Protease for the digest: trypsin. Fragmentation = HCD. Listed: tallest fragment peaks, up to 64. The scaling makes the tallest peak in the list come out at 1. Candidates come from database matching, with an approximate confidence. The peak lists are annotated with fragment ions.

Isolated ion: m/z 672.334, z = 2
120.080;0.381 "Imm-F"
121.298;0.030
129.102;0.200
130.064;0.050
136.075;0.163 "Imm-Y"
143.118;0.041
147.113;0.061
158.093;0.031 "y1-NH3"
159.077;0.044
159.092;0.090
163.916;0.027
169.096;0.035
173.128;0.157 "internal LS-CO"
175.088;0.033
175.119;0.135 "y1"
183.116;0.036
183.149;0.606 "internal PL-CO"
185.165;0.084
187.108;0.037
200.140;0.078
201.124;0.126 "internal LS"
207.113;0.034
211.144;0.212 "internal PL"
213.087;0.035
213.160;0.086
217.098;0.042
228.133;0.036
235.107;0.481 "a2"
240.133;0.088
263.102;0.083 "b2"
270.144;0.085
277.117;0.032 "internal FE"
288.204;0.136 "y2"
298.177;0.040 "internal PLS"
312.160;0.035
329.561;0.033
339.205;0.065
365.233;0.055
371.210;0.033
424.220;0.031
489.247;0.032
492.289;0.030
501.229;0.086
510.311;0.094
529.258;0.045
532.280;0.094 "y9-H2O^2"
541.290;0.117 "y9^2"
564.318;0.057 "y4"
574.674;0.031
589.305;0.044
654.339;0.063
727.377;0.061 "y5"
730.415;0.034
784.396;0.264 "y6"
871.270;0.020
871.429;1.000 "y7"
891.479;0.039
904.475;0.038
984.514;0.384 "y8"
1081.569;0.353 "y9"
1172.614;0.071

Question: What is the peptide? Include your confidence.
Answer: DFPLSGYFELR
Confidence in the match: confident